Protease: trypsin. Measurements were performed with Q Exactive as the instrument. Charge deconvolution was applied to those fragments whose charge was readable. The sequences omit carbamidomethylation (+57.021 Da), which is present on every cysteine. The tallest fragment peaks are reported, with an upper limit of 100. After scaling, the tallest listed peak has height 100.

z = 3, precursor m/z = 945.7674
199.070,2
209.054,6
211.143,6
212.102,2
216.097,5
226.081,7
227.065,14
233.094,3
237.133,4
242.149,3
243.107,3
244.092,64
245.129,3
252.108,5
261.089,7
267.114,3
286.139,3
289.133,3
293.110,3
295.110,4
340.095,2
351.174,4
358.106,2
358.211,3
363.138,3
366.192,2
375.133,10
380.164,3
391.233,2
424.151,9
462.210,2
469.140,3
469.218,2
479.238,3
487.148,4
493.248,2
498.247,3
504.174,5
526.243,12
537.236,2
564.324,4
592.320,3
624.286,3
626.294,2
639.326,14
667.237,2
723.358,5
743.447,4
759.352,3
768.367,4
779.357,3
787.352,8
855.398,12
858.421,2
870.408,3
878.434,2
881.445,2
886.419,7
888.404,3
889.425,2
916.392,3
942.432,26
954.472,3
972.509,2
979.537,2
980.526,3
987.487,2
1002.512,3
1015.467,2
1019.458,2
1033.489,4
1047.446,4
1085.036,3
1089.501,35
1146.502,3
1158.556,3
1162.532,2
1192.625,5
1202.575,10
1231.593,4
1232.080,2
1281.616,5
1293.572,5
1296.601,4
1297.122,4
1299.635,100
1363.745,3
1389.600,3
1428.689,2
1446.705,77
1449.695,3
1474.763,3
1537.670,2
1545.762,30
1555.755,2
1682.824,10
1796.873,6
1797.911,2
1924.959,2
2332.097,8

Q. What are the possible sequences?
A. {"DQMEYMLQNHVFPLFSSELGYMR": "firm"}

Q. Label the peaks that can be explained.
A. y11 1299.635; y12 1446.705; b2 244.092; y9 1089.501; y13 1545.762; y8 942.432; b2-NH3 227.065; y5 639.326; y7 855.398; y4 526.243; b3 375.133; y14 1682.824; y10 1202.575; internal-MEY 424.151; y19 2332.097; b2-H2O 226.081; internal-ME 261.089; internal-PL 211.143; y15 1796.873; a2 216.097; b4 504.174; internal-NH 252.108; y11-H2O 1281.616; y6 768.367; internal-NHV 351.174; internal-YM 295.110; internal-HV 237.133; y21++ 1296.601; b4-NH3 487.148; internal-EY 293.110; internal-QNH 380.164; internal-YM-CO 267.114; internal-NHVF 498.247; y18++ 1085.036; internal-LQ 242.149; internal-ME-CO 233.094; internal-ML 245.129; y2-NH3 289.133; internal-QNHV 479.238; internal-QN 243.107; internal-FPL 358.211; b11 1389.600; y12-H2O 1428.689; internal-LQNH 493.248; b3-NH3 358.106; b5 667.237; internal-EYML 537.236; y3 469.218